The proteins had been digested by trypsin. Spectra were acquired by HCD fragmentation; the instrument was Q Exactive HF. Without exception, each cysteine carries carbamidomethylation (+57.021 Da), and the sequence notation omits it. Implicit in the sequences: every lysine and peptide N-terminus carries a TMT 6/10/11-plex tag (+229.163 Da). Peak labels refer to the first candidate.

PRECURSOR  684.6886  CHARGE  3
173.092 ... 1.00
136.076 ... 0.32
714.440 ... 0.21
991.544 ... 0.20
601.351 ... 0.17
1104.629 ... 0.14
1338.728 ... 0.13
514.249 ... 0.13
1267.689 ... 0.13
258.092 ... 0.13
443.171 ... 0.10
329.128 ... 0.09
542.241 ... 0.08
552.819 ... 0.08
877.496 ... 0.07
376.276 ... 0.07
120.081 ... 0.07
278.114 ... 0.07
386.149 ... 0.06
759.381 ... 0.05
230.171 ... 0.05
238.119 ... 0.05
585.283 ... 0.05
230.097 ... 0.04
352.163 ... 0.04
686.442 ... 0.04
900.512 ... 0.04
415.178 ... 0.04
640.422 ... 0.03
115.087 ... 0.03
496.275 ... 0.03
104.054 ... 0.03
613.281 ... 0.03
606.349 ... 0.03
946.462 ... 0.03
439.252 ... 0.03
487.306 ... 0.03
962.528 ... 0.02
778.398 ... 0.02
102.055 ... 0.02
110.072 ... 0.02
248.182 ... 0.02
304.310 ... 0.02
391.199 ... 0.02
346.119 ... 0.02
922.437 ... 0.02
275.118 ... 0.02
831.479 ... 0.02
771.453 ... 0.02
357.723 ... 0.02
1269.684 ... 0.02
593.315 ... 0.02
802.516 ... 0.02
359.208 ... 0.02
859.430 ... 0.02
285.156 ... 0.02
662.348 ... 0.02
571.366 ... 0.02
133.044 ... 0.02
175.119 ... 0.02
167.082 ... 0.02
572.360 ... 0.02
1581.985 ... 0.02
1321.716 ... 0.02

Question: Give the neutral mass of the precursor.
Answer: 2051.044 Da, the result of (m/z minus 1.00728) times 3.

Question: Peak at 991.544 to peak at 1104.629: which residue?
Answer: The distance between the peaks is 113.085, which fits the residue mass of leucine or isoleucine (L/I), 113.084.

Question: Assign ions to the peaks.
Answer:
173.092	y2 +PG
487.306	b3 +SGL
601.351	b4 +N
714.440	b5 +I
877.496	b6 +Y
991.544	b7 +N
1104.629	b8 +L
1267.689	b9 +Y
1338.728	b10 +A
686.442	a5
230.097	int(PC-CO)
258.092	int(PC)
278.114	int(YN)
285.156	int(GLN)
329.128	int(APC)
346.119	int(CAGG)
386.149	int(PCAG)
391.199	int(NIY)
443.171	int(PCAGG)
542.241	int(PCAGGV)
133.044	immonium C(cam)
136.076	immonium Y
230.171	whole tag

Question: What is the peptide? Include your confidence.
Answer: SGLNIYNLYAPCAGGVPG
Probability correct: 99%